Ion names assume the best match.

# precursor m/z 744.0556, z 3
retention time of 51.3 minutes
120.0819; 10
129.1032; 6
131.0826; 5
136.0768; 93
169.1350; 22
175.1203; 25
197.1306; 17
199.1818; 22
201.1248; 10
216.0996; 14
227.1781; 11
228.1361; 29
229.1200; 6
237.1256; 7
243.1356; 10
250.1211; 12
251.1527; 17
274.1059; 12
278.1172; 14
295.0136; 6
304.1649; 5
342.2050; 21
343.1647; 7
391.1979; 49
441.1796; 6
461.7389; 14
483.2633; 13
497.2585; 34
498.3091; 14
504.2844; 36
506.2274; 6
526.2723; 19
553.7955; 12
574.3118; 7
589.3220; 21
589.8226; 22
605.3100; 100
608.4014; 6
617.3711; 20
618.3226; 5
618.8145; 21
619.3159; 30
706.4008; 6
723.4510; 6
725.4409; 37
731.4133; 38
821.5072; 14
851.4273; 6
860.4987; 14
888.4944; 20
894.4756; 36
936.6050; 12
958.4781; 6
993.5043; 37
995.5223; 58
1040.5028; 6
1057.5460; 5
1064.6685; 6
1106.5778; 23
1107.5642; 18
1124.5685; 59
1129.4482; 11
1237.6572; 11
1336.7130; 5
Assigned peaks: y1+ 175.1203, y2+ 304.1649, y3+ 391.1979, y4+ 504.2844, y5+ 617.3711, y6+ 731.4133, y7+ 894.4756, y8+ 995.5223, y9+ 1124.5685, y10+ 1237.6572, b2+ 251.1527, b7+ 851.4273, b8++ 461.7389, b9+ 993.5043, b9++ 497.2585, b10+ 1106.5778, b10++ 553.7955, b11++ 618.3226, b5-H2O+ 605.3100, int(LL-CO) 199.1818, int(LS) 201.1248, int(LL) 227.1781, int(NL) 228.1361, int(DI) 229.1200, int(IE) 243.1356, int(YN-CO) 250.1211, int(YN) 278.1172, Imm-Y 136.0768
Candidates: {"IHKEDIDAAIETYNLLSER": "almost certain, 99%"}
Mods: none
Chemical formula: C97H156N26O34
Theoretical neutral mass: 2229.1277 Da
Error: +7.7 ppm
Backbone bonds with an ion: 13 of 18
Protein's organism: Homo sapiens

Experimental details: Derived from Homo sapiens. Acquired with HCD fragmentation.